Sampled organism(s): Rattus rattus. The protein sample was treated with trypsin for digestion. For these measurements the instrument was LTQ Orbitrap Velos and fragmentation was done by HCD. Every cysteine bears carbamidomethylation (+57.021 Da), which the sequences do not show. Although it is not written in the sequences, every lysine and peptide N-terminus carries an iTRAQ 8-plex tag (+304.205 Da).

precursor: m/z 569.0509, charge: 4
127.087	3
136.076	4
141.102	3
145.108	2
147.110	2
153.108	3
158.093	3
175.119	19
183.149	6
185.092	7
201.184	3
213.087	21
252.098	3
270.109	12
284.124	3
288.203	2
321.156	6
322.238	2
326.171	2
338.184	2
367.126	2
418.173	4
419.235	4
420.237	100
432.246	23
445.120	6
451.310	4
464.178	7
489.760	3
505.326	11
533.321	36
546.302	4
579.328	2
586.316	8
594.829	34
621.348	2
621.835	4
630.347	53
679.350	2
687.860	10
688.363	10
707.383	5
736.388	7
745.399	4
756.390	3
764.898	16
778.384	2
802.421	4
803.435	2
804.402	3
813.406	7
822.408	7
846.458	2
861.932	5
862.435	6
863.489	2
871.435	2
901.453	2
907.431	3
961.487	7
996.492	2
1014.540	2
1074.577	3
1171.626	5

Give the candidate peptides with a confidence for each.
DLPDGPDAPIDRQQYLR [0.99]

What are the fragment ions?
y(1) (175.119), y(2) (288.203), y(4) (579.328), y(5) (707.383), y(6) (863.489), y(6)++ (432.246), y(7)++ (489.760), y(8)++ (546.302), y(9)++ (594.829), y(10)++ (630.347), y(11)++ (687.860), y(12)++ (736.388), y(13)++ (764.898), y(14)++ (822.408), b(1) (420.237), b(2) (533.321), b(4) (745.399), b(5) (802.421), y(1)-NH3 (158.093), y(6)-NH3 (846.458), y(7)-NH3 (961.487), y(8)-NH3 (1074.577), y(9)-NH3 (1171.626), y(9)-NH3++ (586.316), y(10)-NH3++ (621.835), y(11)-NH3++ (679.350), y(13)-NH3++ (756.390), y(14)-H2O++ (813.406), y(15)-H2O++ (861.932), b(7)-H2O (996.492), a(2) (505.326), int. PD-CO (185.092), int. PD (213.087), int. PDG (270.109), int. PDA (284.124), int. LPD (326.171), Y immonium (136.076), y(11)++ isotope (688.363), b(5) isotope (803.435), y(15)-H2O++ isotope (862.435)

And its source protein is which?
Synaptosomal-associated protein 29 (Snap29, F7FPA1, Rattus norvegicus), residues 30 to 46.

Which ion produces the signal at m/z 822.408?
m/z 822.408 is identified as y(14)++, representing the last 14 residues (DGPDAPIDRQQYLR), charge 2+.

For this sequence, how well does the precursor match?
Since the calculated m/z is 569.0511, the error works out to -0.4 ppm.